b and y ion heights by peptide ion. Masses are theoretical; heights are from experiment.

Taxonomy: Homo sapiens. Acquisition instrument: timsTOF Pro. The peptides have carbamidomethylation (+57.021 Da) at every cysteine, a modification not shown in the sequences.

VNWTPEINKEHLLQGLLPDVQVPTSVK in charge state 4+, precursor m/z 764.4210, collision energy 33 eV
501.246  0.43 [b(4)]
531.314  0.59 [y(5)]
535.298  1.00 [y(10)²⁺]
630.382  0.31 [y(6)]
758.441  0.49 [y(7)]
857.509  0.34 [y(8)]
937.002  0.55 [b(16)²⁺]
972.536  0.16 [y(9)]
1069.589  0.49 [y(10)]
1149.118  0.38 [b(20)²⁺]

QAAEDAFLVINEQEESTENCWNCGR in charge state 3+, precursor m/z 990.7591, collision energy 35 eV
232.140  0.42 [y(2)]
392.171  0.26 [y(3)]
400.183  0.51 [b(4)]
426.666  0.61 [y(6)²⁺]
483.687  0.48 [y(7)²⁺]
506.214  0.54 [y(4)]
515.210  0.35 [b(5)]
586.247  0.38 [b(6)]
692.293  0.39 [y(5)]
706.770  0.46 [y(11)²⁺]
733.315  0.20 [b(7)]
771.291  0.31 [y(12)²⁺]
835.320  0.31 [y(13)²⁺]
846.399  1.00 [b(8)]
852.324  0.22 [y(6)]
945.468  0.40 [b(9)]
956.863  0.35 [y(15)²⁺]
966.367  0.34 [y(7)]
1013.405  0.29 [y(16)²⁺]
1058.552  0.29 [b(10)]
1062.939  0.35 [y(17)²⁺]
1095.409  0.37 [y(8)]
1196.457  0.41 [y(9)]
1228.534  0.30 [y(20)²⁺]
1412.532  0.47 [y(11)]
1541.574  0.24 [y(12)]

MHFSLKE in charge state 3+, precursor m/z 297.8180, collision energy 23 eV
276.155  0.79 [y(2)]
380.703  0.89 [y(6)²⁺]
389.239  0.57 [y(3)]
416.175  0.59 [b(3)]
503.207  1.00 [b(4)]
623.340  0.58 [y(5)]

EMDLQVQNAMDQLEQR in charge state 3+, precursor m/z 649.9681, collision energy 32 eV
273.156  0.23 [y(4)²⁺]
303.178  0.21 [y(2)]
376.117  0.36 [b(3)]
394.698  0.18 [y(6)²⁺]
432.220  0.93 [y(3)]
460.219  0.28 [y(7)²⁺]
489.201  0.48 [b(4)]
495.737  0.14 [y(8)²⁺]
545.304  1.00 [y(4)]
552.759  0.20 [y(9)²⁺]
616.788  0.16 [y(10)²⁺]
617.260  0.28 [b(5)]
666.322  0.12 [y(11)²⁺]
673.363  0.62 [y(5)]
716.328  0.46 [b(6)]
730.352  0.21 [y(12)²⁺]
788.390  0.97 [y(6)]
844.387  0.19 [b(7)]
844.407  0.14 [y(14)²⁺]
919.430  0.65 [y(7)]
958.430  0.12 [b(8)]
990.467  0.10 [y(8)]
1029.467  0.12 [b(9)]
1104.510  0.27 [y(9)]
1160.507  0.14 [b(10)]
1232.569  0.14 [y(10)]
1275.534  0.02 [b(11)]

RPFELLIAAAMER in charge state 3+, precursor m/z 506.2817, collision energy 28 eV
322.182  0.15 [b(5)²⁺]
378.724  0.46 [b(6)²⁺]
435.202  0.46 [y(3)]
506.239  0.83 [y(4)]
530.272  0.50 [b(4)]
577.276  0.83 [y(5)]
643.356  0.80 [b(5)]
648.313  1.00 [y(6)]
756.440  0.83 [b(6)]
761.397  0.53 [y(7)]
869.524  0.17 [b(7)]
940.561  0.29 [b(8)]

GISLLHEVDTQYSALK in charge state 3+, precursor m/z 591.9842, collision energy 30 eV
258.145  0.20 [b(3)]
331.234  0.49 [y(3)]
375.711  0.39 [b(7)²⁺]
418.266  0.28 [y(4)]
533.282  0.32 [b(10)²⁺]
581.329  0.24 [y(5)]
621.372  0.19 [b(6)]
645.820  0.07 [y(11)²⁺]
702.362  0.24 [y(12)²⁺]
709.388  0.20 [y(6)]
750.414  0.14 [b(7)]
802.420  1.00 [y(14)²⁺]
810.436  0.07 [y(7)]
849.483  0.20 [b(8)]
925.463  0.14 [y(8)]
1024.531  0.24 [y(9)]
1065.557  0.20 [b(10)]
1153.573  0.20 [y(10)]
1290.632  0.13 [y(11)]

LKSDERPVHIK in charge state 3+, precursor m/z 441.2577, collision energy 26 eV
260.197  0.46 [y(2)]
397.256  0.18 [y(3)]
439.764  0.44 [y(7)²⁺]
531.788  0.24 [b(9)²⁺]
540.793  1.00 [y(9)²⁺]
593.377  0.22 [y(5)]
604.841  0.49 [y(10)²⁺]
878.521  0.25 [y(7)]
925.510  0.12 [b(8)]
1080.580  0.24 [y(9)]

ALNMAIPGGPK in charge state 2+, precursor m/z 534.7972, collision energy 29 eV
244.166  0.47 [y(2)]
299.171  0.27 [b(3)]
301.187  0.81 [y(3)]
358.208  0.23 [y(4)]
430.212  0.20 [b(4)]
455.261  1.00 [y(5)]
501.249  0.31 [b(5)]
568.345  0.54 [y(6)]
614.333  0.28 [b(6)]
639.382  0.56 [y(7)]
770.423  0.55 [y(8)]
884.466  0.33 [y(9)]
997.550  0.13 [y(10)]

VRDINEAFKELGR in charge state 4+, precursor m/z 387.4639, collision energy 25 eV
232.140  0.76 [y(2)]
301.685  0.71 [y(5)²⁺]
345.224  0.34 [y(3)]
371.204  0.48 [b(3)]
474.267  0.63 [y(4)]
475.259  0.34 [y(8)²⁺]
484.288  0.65 [b(4)]
602.362  0.64 [y(5)]
749.430  0.31 [y(6)]
820.468  1.00 [y(7)]

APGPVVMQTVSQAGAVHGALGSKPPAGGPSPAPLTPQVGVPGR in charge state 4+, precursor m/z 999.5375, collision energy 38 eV
422.240  0.41 [b(5)]
485.283  0.59 [y(5)]
521.308  1.00 [b(6)]
584.352  0.43 [y(6)]
652.349  0.36 [b(7)]
780.407  0.57 [b(8)]
809.463  1.00 [y(8)]
815.922  0.51 [b(17)²⁺]
844.433  0.08 [b(18)²⁺]
881.455  0.30 [b(9)]
926.507  0.27 [y(20)²⁺]
980.523  0.92 [b(10)]
1062.582  0.58 [y(23)²⁺]
1191.684  0.28 [y(12)]
1288.737  0.33 [y(13)]

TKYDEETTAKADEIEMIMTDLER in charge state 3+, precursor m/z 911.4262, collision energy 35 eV
230.150  0.32 [b(2)]
393.213  0.49 [b(3)]
417.246  0.36 [y(3)]
504.746  1.00 [y(8)²⁺]
508.240  0.66 [b(4)]
532.273  0.33 [y(4)]
569.268  0.58 [y(9)²⁺]
584.280  0.93 [b(10)²⁺]
633.320  0.56 [y(5)]
637.283  0.64 [b(5)]
677.312  0.38 [b(12)²⁺]
741.833  0.45 [b(13)²⁺]
764.361  0.42 [y(6)]
766.325  0.72 [b(6)]
783.363  0.42 [y(13)²⁺]
798.375  0.59 [b(14)²⁺]
862.897  0.55 [b(15)²⁺]
867.373  0.43 [b(7)]
877.445  0.39 [y(7)]
882.929  0.46 [y(15)²⁺]
928.417  0.64 [b(16)²⁺]
933.453  0.35 [y(16)²⁺]
983.977  0.31 [y(17)²⁺]
984.959  0.44 [b(17)²⁺]
1008.485  0.36 [y(8)]
1039.458  0.39 [b(9)]
1050.479  0.70 [b(18)²⁺]
1137.528  0.36 [y(9)]
1158.516  0.14 [b(20)²⁺]
1167.553  0.45 [b(10)]
1170.533  0.30 [y(20)²⁺]
1250.612  0.26 [y(10)]
1252.064  0.21 [y(21)²⁺]